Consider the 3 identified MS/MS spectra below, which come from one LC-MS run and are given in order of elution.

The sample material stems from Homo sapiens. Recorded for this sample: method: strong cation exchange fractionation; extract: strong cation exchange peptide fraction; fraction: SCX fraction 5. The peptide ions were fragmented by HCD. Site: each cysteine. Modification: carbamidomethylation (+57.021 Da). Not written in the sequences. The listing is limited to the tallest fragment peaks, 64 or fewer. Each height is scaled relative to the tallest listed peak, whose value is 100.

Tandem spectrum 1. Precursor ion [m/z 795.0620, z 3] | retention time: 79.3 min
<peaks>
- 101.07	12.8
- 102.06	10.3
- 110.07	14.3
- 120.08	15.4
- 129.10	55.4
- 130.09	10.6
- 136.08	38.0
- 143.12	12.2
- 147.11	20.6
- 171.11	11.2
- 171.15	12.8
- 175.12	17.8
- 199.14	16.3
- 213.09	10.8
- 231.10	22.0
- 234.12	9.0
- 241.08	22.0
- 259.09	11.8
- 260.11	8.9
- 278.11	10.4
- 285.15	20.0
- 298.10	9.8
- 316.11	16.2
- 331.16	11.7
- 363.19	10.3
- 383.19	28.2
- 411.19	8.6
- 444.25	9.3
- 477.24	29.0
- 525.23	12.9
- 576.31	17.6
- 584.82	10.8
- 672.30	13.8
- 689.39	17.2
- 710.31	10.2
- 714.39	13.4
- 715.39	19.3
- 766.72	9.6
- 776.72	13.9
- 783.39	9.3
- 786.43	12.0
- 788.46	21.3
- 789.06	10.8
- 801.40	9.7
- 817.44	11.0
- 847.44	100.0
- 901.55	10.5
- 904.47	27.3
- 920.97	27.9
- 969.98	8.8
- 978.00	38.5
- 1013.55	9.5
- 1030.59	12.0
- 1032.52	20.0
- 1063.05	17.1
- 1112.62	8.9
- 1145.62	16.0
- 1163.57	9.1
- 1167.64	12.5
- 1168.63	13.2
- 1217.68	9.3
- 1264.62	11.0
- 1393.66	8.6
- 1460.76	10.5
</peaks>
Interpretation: EEGLNFPTYDGKDRVVSLSEK (prob. 90%)
Monoisotopic mass: 2382.1703 Da
Backbone bonds with an ion: 8 of 20
Protein's organism: Homo sapiens
Order not fixed by the main ion series: P7-D10, G11-L18, S19-E20
Annotated peaks:
* 147.11 = y_1
* 363.19 = y_3
* 1217.68 = y_11
* 847.44 = y_15++
* 920.97 = y_16++
* 978.00 = y_17++
* 1063.05 = y_19++
* 259.09 = b_2
* 316.11 = b_3
* 129.10 = y_1-H2O
* 130.09 = y_1-NH3
* 241.08 = b_2-H2O
* 298.10 = b_3-H2O
* 411.19 = b_4-H2O
* 525.23 = b_5-H2O
* 672.30 = b_6-H2O
* 102.06 = a_1
* 231.10 = a_2
* 789.06 = precursor-H2O+++
* 285.15 = int(GLN)
* 120.08 = imm F
* 136.08 = imm Y

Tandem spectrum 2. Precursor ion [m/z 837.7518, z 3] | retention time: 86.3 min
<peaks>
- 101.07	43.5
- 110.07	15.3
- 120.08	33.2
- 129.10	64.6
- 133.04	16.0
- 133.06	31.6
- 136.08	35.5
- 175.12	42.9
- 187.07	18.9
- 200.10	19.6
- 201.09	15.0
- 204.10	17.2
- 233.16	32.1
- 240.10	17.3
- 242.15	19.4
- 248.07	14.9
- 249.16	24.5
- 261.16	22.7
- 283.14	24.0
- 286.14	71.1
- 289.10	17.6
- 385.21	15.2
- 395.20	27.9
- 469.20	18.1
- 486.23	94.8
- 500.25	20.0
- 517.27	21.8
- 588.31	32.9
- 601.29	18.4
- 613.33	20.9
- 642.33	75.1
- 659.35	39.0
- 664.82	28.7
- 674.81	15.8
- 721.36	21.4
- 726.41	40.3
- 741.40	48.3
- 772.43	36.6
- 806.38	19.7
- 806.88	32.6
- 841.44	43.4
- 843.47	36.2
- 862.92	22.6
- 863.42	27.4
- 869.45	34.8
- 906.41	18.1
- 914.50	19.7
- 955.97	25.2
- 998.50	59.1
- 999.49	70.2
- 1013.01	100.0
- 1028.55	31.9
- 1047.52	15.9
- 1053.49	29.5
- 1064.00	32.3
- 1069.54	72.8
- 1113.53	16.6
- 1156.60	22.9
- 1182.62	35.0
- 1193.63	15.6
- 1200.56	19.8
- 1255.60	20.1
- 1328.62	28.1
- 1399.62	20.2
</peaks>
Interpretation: LRDDLLDCQAQLAEQVRPGQAN picked at isotope +1 (prob. 90%)
Monoisotopic mass: 2509.2343 Da
Backbone bonds with an ion: 14 of 21
Protein's organism: Homo sapiens
Order not fixed by the main ion series: L1-D4, C8-A10, P18-Q20
Annotated peaks:
* 133.06 = y_1
* 204.10 = y_2
* 486.23 = y_5
* 642.33 = y_6
* 741.40 = y_7
* 869.45 = y_8
* 998.50 = y_9
* 1069.54 = y_10
* 1182.62 = y_11
* 500.25 = b_4
* 613.33 = b_5
* 726.41 = b_6
* 841.44 = b_7
* 1200.56 = b_10
* 1328.62 = b_11
* 664.82 = b_11++
* 721.36 = b_12++
* 1013.01 = b_17++
* 187.07 = y_2-NH3
* 469.20 = y_5-NH3
* 200.10 = int(QA)
* 201.09 = int(AE)
* 242.15 = int(QL)
* 283.14 = int(PGQ)
* 289.10 = int(CQ)
* 101.07 = imm Q
* 133.04 = imm C(cam)

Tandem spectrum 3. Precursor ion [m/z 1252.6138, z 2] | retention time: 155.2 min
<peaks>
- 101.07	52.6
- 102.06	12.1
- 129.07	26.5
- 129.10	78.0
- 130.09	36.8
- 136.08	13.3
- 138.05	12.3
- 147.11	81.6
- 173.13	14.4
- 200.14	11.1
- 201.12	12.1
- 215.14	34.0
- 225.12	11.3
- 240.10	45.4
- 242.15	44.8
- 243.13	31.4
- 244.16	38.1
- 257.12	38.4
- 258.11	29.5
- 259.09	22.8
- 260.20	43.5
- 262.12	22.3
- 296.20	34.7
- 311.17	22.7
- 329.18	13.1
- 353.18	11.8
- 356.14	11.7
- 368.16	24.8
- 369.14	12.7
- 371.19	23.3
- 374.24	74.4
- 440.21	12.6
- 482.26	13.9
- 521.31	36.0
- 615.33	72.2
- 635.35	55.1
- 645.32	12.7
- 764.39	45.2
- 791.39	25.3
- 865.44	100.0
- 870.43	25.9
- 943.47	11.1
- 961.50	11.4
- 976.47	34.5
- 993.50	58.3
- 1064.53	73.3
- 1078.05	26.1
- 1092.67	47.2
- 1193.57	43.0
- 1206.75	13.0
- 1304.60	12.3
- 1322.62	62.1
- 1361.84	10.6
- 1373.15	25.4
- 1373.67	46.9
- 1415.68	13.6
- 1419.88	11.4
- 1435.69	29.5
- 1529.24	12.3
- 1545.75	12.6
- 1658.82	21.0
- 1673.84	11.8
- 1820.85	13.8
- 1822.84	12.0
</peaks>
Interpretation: [Acetyl]-AELQSLEQQLEEAQTENFNIK (prob. 99%)
Monoisotopic mass: 2503.2078 Da
Backbone bonds with an ion: 13 of 20
Protein's organism: Homo sapiens
Order not fixed by the main ion series: A1-L6, E7-Q9
Annotated peaks:
* 147.11 = y_1
* 260.20 = y_2
* 374.24 = y_3
* 521.31 = y_4
* 635.35 = y_5
* 764.39 = y_6
* 865.44 = y_7
* 993.50 = y_8
* 1064.53 = y_9
* 1193.57 = y_10
* 1322.62 = y_11
* 1435.69 = y_12
* 1820.85 = y_15
* 129.10 = y_1-H2O
* 130.09 = y_1-NH3
* 976.47 = y_8-NH3
* 1304.60 = y_11-H2O
* 1545.75 = y_13-H2O
* 173.13 = int(SL-CO)
* 201.12 = int(SL)
* 215.14 = int(EL-CO)
* 225.12 = int(EL-H2O)
* 240.10 = int(EQ-H2O)
* 242.15 = int(LQ)
* 243.13 = int(EL)
* 257.12 = int(QQ)
* 258.11 = int(EQ)
* 259.09 = int(EE)
* 262.12 = int(NF)
* 311.17 = int(LQS-H2O)
* 329.18 = int(LQS)
* 353.18 = int(ELQ-H2O)
* 371.19 = int(ELQ)
* 101.07 = imm Q
* 102.06 = imm E